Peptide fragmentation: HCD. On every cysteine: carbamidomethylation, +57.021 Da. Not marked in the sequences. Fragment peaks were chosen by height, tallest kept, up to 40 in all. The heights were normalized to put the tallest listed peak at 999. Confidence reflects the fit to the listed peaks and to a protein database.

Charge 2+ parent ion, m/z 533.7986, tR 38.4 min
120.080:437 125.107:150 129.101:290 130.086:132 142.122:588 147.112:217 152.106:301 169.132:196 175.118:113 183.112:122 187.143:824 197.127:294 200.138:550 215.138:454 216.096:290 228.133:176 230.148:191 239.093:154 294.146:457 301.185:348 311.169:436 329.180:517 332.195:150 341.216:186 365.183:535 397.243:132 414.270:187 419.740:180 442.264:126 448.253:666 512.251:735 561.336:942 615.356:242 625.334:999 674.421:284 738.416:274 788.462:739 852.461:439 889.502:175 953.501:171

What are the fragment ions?
120.08 -> F immonium, 129.10 -> y1-18, 130.09 -> y1-17, 147.11 -> y1, 187.14 -> a2, 197.13 -> b2-18, 200.14 -> NI-28 internal, 215.14 -> b2, 216.10 -> TN internal, 228.13 -> NI internal, 230.15 -> y2-64, 294.15 -> y2, 301.19 -> a3, 311.17 -> b3-18, 329.18 -> b3, 332.20 -> LFA internal, 341.22 -> NIL internal, 365.18 -> y3, 414.27 -> a4, 442.26 -> b4, 448.25 -> y4-64, 512.25 -> y4, 561.34 -> y5-64, 625.33 -> y5, 674.42 -> y6-64, 738.42 -> y6, 788.46 -> y7-64, 852.46 -> y7, 953.50 -> y8

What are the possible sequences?
LTNILFAM(ox)K
Match confidence: 99%

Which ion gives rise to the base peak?
At m/z 625.334: y5, corresponding to the last 5 residues (LFAMK), charge 1+.